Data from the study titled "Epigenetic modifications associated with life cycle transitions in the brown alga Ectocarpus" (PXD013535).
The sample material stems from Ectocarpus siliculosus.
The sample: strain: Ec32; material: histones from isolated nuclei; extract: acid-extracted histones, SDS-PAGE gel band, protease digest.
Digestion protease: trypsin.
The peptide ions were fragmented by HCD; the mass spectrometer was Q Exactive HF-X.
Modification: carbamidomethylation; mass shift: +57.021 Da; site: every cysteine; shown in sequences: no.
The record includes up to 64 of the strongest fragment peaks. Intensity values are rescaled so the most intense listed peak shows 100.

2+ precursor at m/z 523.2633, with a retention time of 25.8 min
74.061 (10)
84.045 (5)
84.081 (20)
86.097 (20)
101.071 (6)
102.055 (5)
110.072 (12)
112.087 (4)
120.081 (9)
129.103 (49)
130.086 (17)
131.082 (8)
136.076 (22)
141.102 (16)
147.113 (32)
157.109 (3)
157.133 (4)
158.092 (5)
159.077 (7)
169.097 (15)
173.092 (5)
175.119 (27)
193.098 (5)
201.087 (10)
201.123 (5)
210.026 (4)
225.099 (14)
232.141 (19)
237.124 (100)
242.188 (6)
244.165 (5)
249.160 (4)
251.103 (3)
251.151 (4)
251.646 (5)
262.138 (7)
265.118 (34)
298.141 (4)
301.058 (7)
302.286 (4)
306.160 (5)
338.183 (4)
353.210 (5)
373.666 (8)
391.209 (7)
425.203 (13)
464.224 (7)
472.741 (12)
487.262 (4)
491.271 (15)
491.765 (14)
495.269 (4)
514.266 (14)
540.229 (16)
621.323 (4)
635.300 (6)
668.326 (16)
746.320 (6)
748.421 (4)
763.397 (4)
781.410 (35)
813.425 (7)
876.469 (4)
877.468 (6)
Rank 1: TYLKDYDK
Certainty: 99%
Modifications: none
Formula: C48H72N10O16
Precursor error: -0.7 ppm
Intensity explained: 57%
Bond coverage: 7 of 7
Protein: Geranylgeranyl diphosphate reductase, chloroplastic (GGR, D7FRX5)
Location: 377-384
Organism: Ectocarpus siliculosus
Neutral mass: 1044.512 Da
Residues whose order the peaks leave open: none
Marked peaks:
mz,ion
74.061,a1
84.081,Imm-K-NH3
86.097,Imm-L/I
129.103,y1-H2O
130.086,y1-NH3
136.076,Imm-Y
147.113,y1
237.124,a2
242.188,int(LK)
262.138,y2
265.118,b2
391.209,y6++
425.203,y3
464.224,y7-NH3++
472.741,y7++
540.229,y4
621.323,b5
668.326,y5
763.397,y6-H2O
781.410,y6